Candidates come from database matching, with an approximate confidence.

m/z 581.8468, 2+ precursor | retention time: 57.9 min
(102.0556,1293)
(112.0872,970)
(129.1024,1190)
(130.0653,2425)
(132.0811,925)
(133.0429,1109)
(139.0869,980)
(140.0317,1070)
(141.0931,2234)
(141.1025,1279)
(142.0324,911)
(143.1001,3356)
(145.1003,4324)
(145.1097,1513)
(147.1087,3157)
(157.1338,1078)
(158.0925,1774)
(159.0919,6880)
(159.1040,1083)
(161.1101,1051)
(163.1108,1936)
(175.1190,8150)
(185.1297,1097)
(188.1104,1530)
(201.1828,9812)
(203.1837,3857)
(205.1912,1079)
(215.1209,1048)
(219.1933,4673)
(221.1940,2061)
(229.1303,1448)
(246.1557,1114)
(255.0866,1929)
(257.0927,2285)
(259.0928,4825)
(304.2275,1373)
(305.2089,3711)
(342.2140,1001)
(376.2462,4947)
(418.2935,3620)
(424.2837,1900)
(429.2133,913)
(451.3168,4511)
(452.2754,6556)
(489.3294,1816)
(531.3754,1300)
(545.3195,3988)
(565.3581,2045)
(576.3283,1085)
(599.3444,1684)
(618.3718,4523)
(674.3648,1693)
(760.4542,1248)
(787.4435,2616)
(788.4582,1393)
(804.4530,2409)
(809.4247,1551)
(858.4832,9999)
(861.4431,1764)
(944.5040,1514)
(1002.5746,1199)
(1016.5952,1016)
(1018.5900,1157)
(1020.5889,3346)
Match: [+304.2054]-ALEWLAR
ID confidence: high
Other candidates: -
Formula: C47[13C]7H87N14[15N]O13
Calculated mass: 1161.6813 Da
Mass error: -1.9 ppm
Order taken from the database: none
Fragment annotation: 175.1190 (y1 +R) | 246.1557 (y2 +A) | 545.3195 (y4 +WL) | 674.3648 (y5 +E) | 787.4435 (y6 +L) | 376.2462 (b1 +[+304.2054]-A) | 489.3294 (b2 +L) | 618.3718 (b3 +E) | 804.4530 (b4 +W) | 158.0925 (y1-NH3) | 229.1303 (y2-NH3) | 342.2140 (y3-NH3) | 429.2133 (internal LEW) | 102.0556 (imm(E)) | 112.0872 (imm(R-NH3)) | 159.0919 (imm(W)) | 305.2089 (intact tag)

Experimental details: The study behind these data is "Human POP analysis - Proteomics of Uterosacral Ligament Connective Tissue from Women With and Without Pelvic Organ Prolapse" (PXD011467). The material is from Homo sapiens. Sample details: material: uterosacral ligament connective tissue. Digestion: trypsin. The instrument was Q Exactive.